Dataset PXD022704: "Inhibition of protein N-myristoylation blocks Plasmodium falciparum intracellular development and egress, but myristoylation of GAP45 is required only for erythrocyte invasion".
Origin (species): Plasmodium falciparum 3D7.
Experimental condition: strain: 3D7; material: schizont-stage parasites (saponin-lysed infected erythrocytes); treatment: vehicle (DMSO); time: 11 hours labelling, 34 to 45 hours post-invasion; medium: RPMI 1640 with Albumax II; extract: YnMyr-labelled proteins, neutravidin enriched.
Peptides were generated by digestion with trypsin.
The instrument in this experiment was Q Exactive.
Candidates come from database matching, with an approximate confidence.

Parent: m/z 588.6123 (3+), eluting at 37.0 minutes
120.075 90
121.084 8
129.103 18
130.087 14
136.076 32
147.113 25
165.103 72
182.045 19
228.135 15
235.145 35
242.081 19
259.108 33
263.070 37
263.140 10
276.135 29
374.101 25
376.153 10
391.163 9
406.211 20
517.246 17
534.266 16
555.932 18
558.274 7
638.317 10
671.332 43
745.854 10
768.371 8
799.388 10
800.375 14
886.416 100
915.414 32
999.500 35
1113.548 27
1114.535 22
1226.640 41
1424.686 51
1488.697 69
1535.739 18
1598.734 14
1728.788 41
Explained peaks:
mz,ion
147.11,y1
406.21,y3
534.27,y4
671.33,y5
799.39,y6
886.42,y7
999.50,y8
1113.55,y9
1226.64,y10
1488.70,y12
276.14,b2
391.16,b3
129.10,y1-H2O
130.09,y1-NH3
517.25,y4-NH3
1598.73,y13-H2O
800.38,y13-NH3^2+
259.11,b2-NH3
228.14,int(LN)
263.07,int(DM[Oxidation])
376.15,int(DM[Oxidation]L)
Match: FQDM[Oxidation]LNISQHQC[Carbamidomethyl]VK
Probability correct: 99%
Other contenders: none
Mods: oxidation on M4 and carbamidomethylation on C12; Elemental formula: C74H118N22O24S2; Theoretical neutral mass: 1762.8131 Da; Matched intensity: 53%; Bond coverage: 11 of 13; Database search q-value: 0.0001; Protein: Merozoite surface protein 1 (MSP1, Q8I0U8); Position in protein: 1602-1615; Protein's organism: Plasmodium falciparum; Order not fixed by the main ion series: F1-Q2, C12-V13